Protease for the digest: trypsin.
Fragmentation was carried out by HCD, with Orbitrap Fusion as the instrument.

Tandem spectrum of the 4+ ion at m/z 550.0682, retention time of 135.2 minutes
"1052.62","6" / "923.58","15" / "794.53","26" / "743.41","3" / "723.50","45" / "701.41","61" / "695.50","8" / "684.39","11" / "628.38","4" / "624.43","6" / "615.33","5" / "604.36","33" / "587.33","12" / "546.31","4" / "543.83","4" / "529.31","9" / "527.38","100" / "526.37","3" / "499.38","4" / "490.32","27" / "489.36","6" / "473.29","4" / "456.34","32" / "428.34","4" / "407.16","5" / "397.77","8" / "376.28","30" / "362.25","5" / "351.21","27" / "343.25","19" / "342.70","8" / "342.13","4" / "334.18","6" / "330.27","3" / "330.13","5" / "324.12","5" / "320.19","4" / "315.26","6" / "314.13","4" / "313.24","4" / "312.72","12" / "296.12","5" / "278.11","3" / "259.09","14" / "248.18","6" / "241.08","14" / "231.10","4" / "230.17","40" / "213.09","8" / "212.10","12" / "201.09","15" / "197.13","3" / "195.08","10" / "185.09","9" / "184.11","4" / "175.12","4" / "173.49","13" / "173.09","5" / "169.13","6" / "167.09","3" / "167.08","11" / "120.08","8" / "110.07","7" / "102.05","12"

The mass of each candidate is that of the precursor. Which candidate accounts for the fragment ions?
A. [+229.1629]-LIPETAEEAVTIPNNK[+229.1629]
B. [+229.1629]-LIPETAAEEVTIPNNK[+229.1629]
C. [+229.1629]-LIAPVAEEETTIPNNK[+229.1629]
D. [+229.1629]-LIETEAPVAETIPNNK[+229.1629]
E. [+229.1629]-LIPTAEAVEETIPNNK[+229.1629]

It's C: [+229.1629]-LIAPVAEEETTIPNNK[+229.1629].

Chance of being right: 0.99
Peak labels:
imm E: 102.05
PV-28 internal: 169.13
AE-28 internal: 173.09
PN-28 internal: 184.11
PV internal: 197.13
AE internal: 201.09
PN internal: 212.10
ET-18 internal: 213.09
cleaved tag: 230.17
ET internal: 231.10
EE-18 internal: 241.08
EE internal: 259.09
a1: 315.26
AEE internal: 330.13
y4-17(2+): 342.70
b1: 343.25
y4(2+): 351.21
y1: 376.28
a2: 428.34
b2: 456.34
y2-17: 473.29
y2: 490.32
a3: 499.38
b3: 527.38
y3-17: 587.33
y3: 604.36
b4: 624.43
y4-17: 684.39
a5: 695.50
y4: 701.41
b5: 723.50
b6: 794.53
b7: 923.58
b8: 1052.62